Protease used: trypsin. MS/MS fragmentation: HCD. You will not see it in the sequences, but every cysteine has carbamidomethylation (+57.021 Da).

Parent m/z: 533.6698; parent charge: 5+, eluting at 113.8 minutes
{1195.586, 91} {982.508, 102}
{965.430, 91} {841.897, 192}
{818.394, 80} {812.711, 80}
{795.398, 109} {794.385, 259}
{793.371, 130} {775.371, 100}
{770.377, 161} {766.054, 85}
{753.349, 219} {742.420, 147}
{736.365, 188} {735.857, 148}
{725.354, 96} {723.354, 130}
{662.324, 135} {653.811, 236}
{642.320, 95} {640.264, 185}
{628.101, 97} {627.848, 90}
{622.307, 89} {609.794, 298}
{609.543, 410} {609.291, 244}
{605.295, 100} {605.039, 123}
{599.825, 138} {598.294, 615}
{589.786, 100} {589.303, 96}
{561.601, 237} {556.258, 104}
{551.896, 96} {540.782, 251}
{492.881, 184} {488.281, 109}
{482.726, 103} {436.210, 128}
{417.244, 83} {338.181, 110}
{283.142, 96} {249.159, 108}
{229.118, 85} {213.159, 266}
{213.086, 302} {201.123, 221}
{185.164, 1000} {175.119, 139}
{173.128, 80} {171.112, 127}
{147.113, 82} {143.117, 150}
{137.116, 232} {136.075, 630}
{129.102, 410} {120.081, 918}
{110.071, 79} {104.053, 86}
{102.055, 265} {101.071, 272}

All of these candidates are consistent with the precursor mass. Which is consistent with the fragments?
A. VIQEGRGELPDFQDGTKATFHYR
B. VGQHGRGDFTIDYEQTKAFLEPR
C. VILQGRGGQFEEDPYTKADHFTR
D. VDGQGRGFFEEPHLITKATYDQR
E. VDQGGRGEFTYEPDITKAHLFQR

The answer is A.

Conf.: 0.99
Ion assignments:
  101.071 Imm-Q
  102.055 Imm-E
  110.071 Imm-H
  120.081 Imm-F
  136.075 Imm-Y
  175.119 y1
  185.164 a2
  213.086 int(PD)
  213.159 b2
  338.181 y2
  540.782 y9 2+
  561.601 y14 3+
  589.786 y10-NH3 2+
  598.294 y10 2+
  622.307 y4
  653.811 y11-NH3 2+
  662.324 y11 2+
  723.354 y5
  735.857 y12 2+
  736.365 y12 2+ 13C
  775.371 y20 3+
  793.371 y13 2+
  794.385 y6
  841.897 y14 2+
  1195.586 y10